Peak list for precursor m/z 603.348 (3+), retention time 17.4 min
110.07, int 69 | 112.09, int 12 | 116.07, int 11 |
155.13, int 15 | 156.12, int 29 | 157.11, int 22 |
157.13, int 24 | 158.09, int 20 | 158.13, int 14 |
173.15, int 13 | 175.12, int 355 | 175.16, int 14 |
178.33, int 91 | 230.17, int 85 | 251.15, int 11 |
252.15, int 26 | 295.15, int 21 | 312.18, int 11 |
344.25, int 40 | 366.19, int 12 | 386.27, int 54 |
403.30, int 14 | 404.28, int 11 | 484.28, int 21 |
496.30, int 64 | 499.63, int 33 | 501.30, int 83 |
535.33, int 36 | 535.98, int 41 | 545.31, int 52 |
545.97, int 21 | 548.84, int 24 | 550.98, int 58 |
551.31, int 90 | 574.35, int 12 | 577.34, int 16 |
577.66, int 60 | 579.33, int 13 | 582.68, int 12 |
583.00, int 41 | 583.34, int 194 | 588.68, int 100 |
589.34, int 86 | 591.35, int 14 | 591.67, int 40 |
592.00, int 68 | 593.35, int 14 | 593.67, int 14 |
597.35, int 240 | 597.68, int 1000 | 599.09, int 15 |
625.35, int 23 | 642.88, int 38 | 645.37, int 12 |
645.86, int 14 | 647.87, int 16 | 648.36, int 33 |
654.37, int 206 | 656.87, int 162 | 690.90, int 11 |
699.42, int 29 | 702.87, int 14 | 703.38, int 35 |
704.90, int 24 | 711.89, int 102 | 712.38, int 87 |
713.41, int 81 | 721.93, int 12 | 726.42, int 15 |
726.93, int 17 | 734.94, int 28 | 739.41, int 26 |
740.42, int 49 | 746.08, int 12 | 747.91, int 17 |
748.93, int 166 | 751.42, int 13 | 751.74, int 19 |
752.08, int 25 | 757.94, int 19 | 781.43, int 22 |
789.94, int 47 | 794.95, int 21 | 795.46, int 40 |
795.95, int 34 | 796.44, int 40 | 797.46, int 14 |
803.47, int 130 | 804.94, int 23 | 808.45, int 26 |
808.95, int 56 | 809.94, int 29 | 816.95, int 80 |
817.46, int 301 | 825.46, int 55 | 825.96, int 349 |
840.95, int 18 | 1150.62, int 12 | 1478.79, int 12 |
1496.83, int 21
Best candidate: [TMT6plex]-RDTHK[TMT6plex]SEIAHR - 99%
Mods: a TMT 6/10/11-plex tag on the N-terminus and a TMT 6/10/11-plex tag on K5
Monoisotopic mass: 1807.0219 Da
Explained intensity: 62%
Cleavages seen: 9 of 10
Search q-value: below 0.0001
From protein: Albumin (ALB, P02769)
Protein positions: 24-34
Taxon: Bos taurus
Observed mass: 1807.022 Da
Peak annotations:
- parent-NH3+++, 597.68
- y1+, 175.12
- b10++, 817.46
- parent-H2O+++, 597.35
- y9++, 654.37
- b6-H2O++, 583.34
- b9++, 748.93
- b7++, 656.87
- y10++, 711.89
- y6+, 712.38
- intact tag, 230.17
- b2+, 501.30
- b8++, 713.41
- H immonium, 110.07
- y4+, 496.30
- b10-NH3++, 808.95
- b1+, 386.27
- b9-NH3++, 740.42
- y7++, 535.33
- y10-NH3++, 703.38
- b7-NH3++, 648.36
- b10-H2O++, 808.45
- b4+, 739.41
- b5++, 548.84
- b8-NH3++, 704.90
- y5+, 625.35
- y1-H2O+, 157.11
- y2-NH3+, 295.15
- b2-NH3+, 484.28
- y1-NH3+, 158.09
- b7-H2O++, 647.87
- y9-NH3++, 645.86
- y10-H2O++, 702.87
- y3-NH3+, 366.19
- a3+, 574.35
- R-NH3 immonium, 112.09
- y9-H2O++, 645.37
- b2++, 251.15
- y2+, 312.18

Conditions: The analysed material came from Homo sapiens. The proteins were cleaved with trypsin. Acquisition: HCD on Orbitrap Fusion Lumos.